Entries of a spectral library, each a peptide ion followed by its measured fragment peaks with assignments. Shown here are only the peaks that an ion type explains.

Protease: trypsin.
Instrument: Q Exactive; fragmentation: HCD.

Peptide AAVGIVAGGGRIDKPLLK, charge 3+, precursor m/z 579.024
129.102 ... 999 "y1-H2O", 130.086 ... 188 "y1-NH3"
143.082 ... 128 "b2", 147.113 ... 217 "y1"
187.144 ... 557 "y3 2+", 228.134 ... 59 "internal-AVG"
242.150 ... 88 "b3", 242.186 ... 43 "y2-H2O"
260.196 ... 95 "y2", 270.181 ... 120 "internal-VGI"
271.178 ... 39 "a4", 299.172 ... 87 "b4"
470.336 ... 78 "y4", 598.437 ... 46 "y5"
612.877 ... 91 "y12 2+", 662.411 ... 120 "y13 2+"
747.466 ... 105 "y15 2+"
Estimated probability: 99%

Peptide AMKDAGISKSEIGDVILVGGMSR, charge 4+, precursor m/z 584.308
143.118 ... 47 "internal-GI-CO", 158.092 ... 72 "y1-NH3"
171.113 ... 62 "internal-GI", 173.129 ... 53 "internal-IS-CO"
175.091 ... 66 "a2", 175.119 ... 271 "y1"
185.165 ... 141 "internal-VI-CO", 201.123 ... 53 "internal-IS"
213.160 ... 52 "internal-VI", 216.134 ... 52 "internal-SK"
217.081 ... 47 "internal-SE", 245.124 ... 110 "y2-NH3"
286.139 ... 51 "internal-IGD", 446.206 ... 71 "b4"
450.212 ... 182 "y4", 490.207 ... 61 "y5-NH3"
507.234 ... 999 "y5", 517.239 ... 66 "b5"
574.262 ... 47 "b6", 606.302 ... 564 "y6"
659.357 ... 49 "a7", 687.348 ... 121 "b7"
702.344 ... 210 "b14 2+", 719.385 ... 336 "y7"
751.882 ... 79 "b15 2+", 832.461 ... 51 "y8"
Estimated probability: 99%